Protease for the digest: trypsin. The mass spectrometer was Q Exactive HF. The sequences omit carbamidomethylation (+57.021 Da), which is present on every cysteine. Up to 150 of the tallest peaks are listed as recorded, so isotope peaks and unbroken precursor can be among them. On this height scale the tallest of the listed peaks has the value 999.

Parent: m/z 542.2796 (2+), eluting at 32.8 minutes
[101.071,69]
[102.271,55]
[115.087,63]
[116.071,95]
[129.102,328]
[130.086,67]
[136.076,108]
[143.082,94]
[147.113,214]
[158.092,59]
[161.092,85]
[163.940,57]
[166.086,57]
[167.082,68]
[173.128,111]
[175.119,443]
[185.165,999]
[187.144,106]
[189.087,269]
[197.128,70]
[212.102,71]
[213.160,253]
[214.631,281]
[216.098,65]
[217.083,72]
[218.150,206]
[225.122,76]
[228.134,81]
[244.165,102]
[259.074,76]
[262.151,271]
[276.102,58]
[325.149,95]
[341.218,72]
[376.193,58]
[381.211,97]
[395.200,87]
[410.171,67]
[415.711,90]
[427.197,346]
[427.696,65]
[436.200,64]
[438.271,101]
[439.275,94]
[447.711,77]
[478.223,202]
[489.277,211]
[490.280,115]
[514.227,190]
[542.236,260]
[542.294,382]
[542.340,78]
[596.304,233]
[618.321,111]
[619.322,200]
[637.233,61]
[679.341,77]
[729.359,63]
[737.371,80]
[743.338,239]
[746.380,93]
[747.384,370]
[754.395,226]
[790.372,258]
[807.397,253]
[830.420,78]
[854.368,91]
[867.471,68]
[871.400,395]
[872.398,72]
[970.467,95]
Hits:
* LVQM[+15.9949]SQYAK | 99%
Elemental formula: C47H78N12O15S
Theoretical neutral mass: 1082.5430 Da
Error: +1.5 ppm
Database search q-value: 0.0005
Measured neutral mass: 1082.545 Da
Residues the ladder does not order: S5-Q6
Marked peaks: 185.165: a2, 871.400: y7, 427.197: y7-H2O²⁺, 129.102: y1-H2O, 213.160: b2, 807.397: y7-CH4SO, 743.338: y6, 596.304: y5, 147.113: y1, 218.150: y2, 136.076: immonium Y, 381.211: y3, 970.467: y8, 854.368: y7-NH3, 679.341: y6-CH4SO, 341.218: b3, 872.398: y7 iso1, 101.071: immonium Q, 130.086: y1-NH3, 427.696: y7-H2O²⁺ iso1, 436.200: y7²⁺
Probable second peptide in the scan: STM[+15.9949]QELNSR (2+, m/z 541.25): 175.119: y1, 189.087: b2, 262.151: y2, 376.193: y3, 489.277: y4, 618.321: y5, 746.380: y6